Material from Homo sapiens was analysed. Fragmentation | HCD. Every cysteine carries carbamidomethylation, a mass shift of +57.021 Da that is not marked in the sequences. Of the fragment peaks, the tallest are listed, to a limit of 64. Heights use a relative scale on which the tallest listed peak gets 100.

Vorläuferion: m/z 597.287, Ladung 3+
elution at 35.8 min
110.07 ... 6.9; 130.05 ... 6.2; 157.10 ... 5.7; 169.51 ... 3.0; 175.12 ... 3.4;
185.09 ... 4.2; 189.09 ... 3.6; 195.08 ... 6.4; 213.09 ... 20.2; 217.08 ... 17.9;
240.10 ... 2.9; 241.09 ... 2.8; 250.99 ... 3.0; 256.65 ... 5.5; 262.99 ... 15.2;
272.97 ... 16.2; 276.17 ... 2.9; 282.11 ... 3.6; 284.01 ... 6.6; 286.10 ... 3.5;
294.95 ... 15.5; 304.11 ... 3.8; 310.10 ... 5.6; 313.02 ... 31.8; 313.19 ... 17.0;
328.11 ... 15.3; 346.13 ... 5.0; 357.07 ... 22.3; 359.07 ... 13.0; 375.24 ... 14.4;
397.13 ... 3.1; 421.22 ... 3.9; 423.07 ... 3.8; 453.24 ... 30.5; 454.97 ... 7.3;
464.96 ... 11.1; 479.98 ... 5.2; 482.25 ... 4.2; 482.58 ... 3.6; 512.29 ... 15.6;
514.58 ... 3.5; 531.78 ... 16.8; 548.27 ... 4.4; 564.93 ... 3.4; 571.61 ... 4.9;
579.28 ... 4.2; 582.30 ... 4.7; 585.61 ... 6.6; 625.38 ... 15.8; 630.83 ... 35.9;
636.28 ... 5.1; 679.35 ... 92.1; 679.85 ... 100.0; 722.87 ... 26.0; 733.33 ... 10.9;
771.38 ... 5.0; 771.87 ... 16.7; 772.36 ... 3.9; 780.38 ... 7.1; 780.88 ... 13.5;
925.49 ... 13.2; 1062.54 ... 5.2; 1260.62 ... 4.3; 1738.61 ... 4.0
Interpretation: [Acetyl]-STDSPPTHGQDIHVTR, confident, 99%
Formula: C74H116N24O28 | Theoretical neutral mass: 1788.8391 Da | Backbone bonds with an ion: 13 of 15 | Protein's organism: Homo sapiens
Peak labels: 110.07 -> imm H; 130.05 -> b1; 157.10 -> internal SP-CO; 175.12 -> y1; 185.09 -> internal SP; 189.09 -> internal TD-CO; 213.09 -> b2-H2O; 217.08 -> internal TD; 256.65 -> y4++; 276.17 -> y2; 286.10 -> internal TDS-H2O; 304.11 -> internal TDS; 313.19 -> y5++; 328.11 -> b3-H2O; 346.13 -> b3; 375.24 -> y3; 482.25 -> y13+++; 512.29 -> y4; 531.78 -> y9++; 582.30 -> y10++; 625.38 -> y5; 630.83 -> y11++; 636.28 -> internal PTHGQD; 679.35 -> y12++; 679.85 -> y12++ iso1; 722.87 -> y13++; 771.38 -> y14-H2O++; 771.87 -> y14-NH3++; 780.38 -> y14++; 925.49 -> y8; 1062.54 -> y9